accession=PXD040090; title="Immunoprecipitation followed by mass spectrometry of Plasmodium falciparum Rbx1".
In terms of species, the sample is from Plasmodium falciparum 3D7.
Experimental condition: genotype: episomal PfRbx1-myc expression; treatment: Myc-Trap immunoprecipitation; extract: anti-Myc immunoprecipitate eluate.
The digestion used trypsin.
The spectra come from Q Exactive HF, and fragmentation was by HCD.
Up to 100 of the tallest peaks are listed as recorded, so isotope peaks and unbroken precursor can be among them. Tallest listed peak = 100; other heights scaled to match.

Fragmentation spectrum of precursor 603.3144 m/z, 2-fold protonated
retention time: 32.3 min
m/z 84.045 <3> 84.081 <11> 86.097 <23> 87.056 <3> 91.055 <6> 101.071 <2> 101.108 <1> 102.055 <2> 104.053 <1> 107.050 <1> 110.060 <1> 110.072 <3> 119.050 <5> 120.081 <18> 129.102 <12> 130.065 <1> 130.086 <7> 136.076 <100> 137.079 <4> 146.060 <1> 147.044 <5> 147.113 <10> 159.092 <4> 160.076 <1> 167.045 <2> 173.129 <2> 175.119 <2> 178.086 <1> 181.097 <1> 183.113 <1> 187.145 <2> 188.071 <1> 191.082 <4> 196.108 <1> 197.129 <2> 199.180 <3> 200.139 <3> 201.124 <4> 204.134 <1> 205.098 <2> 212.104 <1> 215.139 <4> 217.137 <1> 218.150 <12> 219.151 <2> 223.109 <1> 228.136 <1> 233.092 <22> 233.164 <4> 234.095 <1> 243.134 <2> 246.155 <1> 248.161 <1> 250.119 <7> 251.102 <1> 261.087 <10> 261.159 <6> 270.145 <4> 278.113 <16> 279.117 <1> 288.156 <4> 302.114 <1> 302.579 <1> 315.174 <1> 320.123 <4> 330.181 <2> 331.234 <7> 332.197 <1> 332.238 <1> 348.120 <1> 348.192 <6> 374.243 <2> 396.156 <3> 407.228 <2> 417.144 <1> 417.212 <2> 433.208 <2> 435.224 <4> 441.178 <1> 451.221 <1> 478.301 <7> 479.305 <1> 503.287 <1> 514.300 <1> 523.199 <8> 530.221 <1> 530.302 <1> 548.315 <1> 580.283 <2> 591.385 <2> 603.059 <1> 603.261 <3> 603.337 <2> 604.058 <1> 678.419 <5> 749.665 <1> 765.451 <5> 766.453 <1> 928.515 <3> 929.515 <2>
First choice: YNYSSLFLAK, 99%
Intensity explained: 75%
Bond coverage: 8 of 9
Protein match: Coatomer subunit beta, putative (PF3D7_1429800, Q8ILG6)
Neutral mass: 1204.614 Da
Stretches of unproven order: Y1-N2
Peak assignments:
- immonium K-NH3, 84.08
- immonium L/I, 86.10
- immonium N, 87.06
- immonium K, 101.11
- immonium F, 120.08
- y1-H2O, 129.10
- y1-NH3, 130.09
- immonium Y, 136.08
- immonium Y+i, 137.08
- y1, 147.11
- y2-H2O, 200.14
- y2-NH3, 201.12
- y2, 218.15
- y2+i, 219.15
- int. YS-CO, 223.11
- int. YS-H2O, 233.09
- int. LF-CO, 233.16
- int. YS-H2O+i, 234.10
- a2, 250.12
- int. YS, 251.10
- b2-NH3, 261.09
- int. LF, 261.16
- int. SSL-H2O, 270.15
- b2, 278.11
- b2+i, 279.12
- int. SSL, 288.16
- int. SLF-H2O, 330.18
- y3, 331.23
- int. FLA, 332.20
- y3+i, 332.24
- int. SLF, 348.19
- int. LFL, 374.24
- int. SSLF, 435.22
- b3, 441.18
- int. YSSL, 451.22
- y4, 478.30
- y4+i, 479.31
- y5, 591.39
- y6, 678.42
- y7, 765.45
- y7+i, 766.45
- y8, 928.52
- y8+i, 929.52